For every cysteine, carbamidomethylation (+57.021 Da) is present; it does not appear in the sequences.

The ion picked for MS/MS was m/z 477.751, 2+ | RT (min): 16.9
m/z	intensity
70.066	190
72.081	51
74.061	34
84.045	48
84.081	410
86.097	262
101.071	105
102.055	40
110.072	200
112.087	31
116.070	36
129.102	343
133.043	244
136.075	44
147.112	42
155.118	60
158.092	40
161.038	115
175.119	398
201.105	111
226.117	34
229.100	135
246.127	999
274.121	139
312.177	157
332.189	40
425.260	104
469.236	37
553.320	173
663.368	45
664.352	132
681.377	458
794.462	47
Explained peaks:
mz,ion
84.045,imm Q-17
86.097,imm L/I
101.071,imm Q
110.072,imm H
112.087,imm R-17
133.043,a1
158.092,y1-17
175.119,y1
246.127,a2
274.121,b2
312.177,y2
425.260,y3
469.236,p-17^2
553.320,y4
664.352,y5-17
681.377,y5
794.462,y6
Interpretation: CIQQLHR
Assignment confidence: 99%
PTMs: only the fixed ones; Molecular formula: C39H67N15O11S; Monoisotopic mass: 953.4865 Da; Intensity explained: 67%; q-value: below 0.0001; Protein match: Uncharacterized protein (DPMN_025240, A0A9D4RBN7); Organism: Dreissena polymorpha; Precursor neutral mass: 953.487 Da

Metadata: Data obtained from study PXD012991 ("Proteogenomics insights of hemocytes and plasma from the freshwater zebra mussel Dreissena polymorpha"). Material from Dreissena polymorpha was analysed. Digest: trypsin. Which instrument? Q Exactive.